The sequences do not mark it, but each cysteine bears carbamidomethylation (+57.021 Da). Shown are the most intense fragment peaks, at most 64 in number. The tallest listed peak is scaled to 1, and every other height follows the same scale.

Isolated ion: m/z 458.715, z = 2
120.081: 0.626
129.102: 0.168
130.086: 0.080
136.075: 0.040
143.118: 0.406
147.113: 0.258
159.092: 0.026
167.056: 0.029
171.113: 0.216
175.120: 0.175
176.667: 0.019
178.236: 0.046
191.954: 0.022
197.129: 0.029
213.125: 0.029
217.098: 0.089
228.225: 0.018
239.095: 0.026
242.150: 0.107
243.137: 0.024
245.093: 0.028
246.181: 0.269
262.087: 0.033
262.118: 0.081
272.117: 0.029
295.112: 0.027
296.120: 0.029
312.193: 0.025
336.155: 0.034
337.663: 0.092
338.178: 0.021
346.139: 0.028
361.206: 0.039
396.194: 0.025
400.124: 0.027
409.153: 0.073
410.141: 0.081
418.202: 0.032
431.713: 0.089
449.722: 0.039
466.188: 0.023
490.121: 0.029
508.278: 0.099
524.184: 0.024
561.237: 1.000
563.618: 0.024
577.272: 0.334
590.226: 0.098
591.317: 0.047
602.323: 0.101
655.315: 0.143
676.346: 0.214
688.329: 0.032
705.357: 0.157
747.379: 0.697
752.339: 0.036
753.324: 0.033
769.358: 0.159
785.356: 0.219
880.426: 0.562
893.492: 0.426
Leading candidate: FNM[+15.9949]FDVK 0.99
Modifications: oxidation on M3 | Elemental formula: C42H61N9O12S | Cleavages seen: 6 of 6 | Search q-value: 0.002 | From protein: Luciferin 4-monooxygenase-like (LOC113493425, A0A7E5VFZ4) | Residues: 3-9 | Protein's organism: Trichoplusia ni | Neutral mass: 915.415 Da
Assigned peaks: 120.081 is immonium F, 129.102 is y1-H2O, 130.086 is y1-NH3, 147.113 is y1, 245.093 is b2-NH3, 246.181 is y2, 262.118 is b2, 361.206 is y3, 409.153 is b3, 410.141 is M[+15.9949]FD internal, 508.278 is y4, 524.184 is NM[+15.9949]FD internal, 591.317 is y5-CH4SO, 655.315 is y5, 705.357 is y6-CH4SO, 752.339 is y6-NH3, 769.358 is y6

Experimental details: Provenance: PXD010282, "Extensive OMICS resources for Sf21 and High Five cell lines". Species listed for the study: Spodoptera frugiperda and Trichoplusia ni. The sample: strain: High Five; material: cells; extract: tryptic peptides, high pH reversed-phase prefractionated; method: MaxQuant Andromeda peak list, HCD FTMS. Enzymatic digestion was performed using trypsin. Fragment peaks have been charge-reduced to 1+ wherever their charge could be determined.